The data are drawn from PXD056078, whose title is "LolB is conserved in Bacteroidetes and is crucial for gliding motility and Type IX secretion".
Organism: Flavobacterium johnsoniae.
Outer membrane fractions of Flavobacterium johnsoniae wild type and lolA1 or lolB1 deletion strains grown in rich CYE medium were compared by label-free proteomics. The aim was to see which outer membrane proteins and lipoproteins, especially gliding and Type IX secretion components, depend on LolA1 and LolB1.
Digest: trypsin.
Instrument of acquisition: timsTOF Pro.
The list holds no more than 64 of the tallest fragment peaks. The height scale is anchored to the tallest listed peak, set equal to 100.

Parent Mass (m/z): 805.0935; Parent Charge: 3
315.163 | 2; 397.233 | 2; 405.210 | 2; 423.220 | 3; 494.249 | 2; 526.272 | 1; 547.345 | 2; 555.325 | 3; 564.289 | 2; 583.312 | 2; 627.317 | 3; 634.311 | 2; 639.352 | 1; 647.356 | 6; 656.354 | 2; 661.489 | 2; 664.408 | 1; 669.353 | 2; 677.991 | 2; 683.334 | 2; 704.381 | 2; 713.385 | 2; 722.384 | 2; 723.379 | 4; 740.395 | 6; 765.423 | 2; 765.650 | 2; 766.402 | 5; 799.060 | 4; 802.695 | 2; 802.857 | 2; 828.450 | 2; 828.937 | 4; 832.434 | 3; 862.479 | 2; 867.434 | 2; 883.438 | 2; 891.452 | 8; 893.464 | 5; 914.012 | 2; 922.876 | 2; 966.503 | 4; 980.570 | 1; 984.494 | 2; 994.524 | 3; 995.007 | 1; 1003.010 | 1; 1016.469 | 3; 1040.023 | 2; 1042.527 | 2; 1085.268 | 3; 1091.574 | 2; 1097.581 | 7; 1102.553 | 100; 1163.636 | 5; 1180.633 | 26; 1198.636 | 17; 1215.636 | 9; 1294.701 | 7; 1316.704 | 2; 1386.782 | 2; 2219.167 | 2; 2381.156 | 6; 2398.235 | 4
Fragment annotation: 723.379 y7 | 891.452 y9 | 1102.553 y11 | 1215.636 y12 | 1316.704 y13 | 828.450 y16++ | 984.494 b10 | 1097.581 b11 | 1198.636 b12 | 494.249 y10-H2O++ | 1091.574 y22-NH3++ | 583.312 b6-NH3 | 669.353 b7-H2O | 740.395 b8-H2O | 966.503 b10-H2O | 1180.633 b12-H2O | 1294.701 b13-NH3 | 405.210 internal GFTV
Putative IDs: {"TISINASAPEITLPNPAGGFTVDK": 0.90}
Molecular formula: C107H173N27O36
Monoisotopic mass: 2412.2537 Da
Precursor mass error: +2.1 ppm
Matched intensity: 65%
Cleavages seen: 7 of 23
Taxon: Flavobacterium johnsoniae
Precursor neutral mass: 2412.259 Da
Order taken from the database: T1-A8, P9-E10, P14-N15, P16-A17, G18-K24